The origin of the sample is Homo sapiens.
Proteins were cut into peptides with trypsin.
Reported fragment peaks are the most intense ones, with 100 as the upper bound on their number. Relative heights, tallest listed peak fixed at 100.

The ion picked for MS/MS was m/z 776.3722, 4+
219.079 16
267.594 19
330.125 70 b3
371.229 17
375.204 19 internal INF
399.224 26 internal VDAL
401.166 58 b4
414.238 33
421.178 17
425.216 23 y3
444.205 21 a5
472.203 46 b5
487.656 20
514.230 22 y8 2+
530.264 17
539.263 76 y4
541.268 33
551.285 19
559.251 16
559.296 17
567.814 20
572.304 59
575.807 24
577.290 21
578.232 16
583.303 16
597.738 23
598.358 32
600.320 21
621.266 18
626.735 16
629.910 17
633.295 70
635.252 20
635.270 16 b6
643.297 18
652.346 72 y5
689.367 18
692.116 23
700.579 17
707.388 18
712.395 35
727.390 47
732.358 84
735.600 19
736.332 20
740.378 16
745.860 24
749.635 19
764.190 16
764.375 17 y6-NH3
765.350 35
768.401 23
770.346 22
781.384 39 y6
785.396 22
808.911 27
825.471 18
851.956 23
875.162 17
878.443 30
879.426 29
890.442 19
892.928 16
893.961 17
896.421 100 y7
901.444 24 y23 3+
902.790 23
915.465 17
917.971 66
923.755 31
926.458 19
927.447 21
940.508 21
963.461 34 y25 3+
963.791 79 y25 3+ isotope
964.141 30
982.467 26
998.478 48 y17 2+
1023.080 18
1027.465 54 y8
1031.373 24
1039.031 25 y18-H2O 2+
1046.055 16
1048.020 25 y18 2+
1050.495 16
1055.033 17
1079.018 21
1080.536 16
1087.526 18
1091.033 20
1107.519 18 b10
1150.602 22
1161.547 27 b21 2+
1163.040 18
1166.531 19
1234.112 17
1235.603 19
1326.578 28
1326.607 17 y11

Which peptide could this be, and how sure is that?
DVDAAYMNKVELEAKVDALMDEINFMK
Confidence in the match: very strong
Lower-ranked matches: none in contention

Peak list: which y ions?
y3, y4, y5, y6, y7, y8, y11, y17, y18, y23 and y25.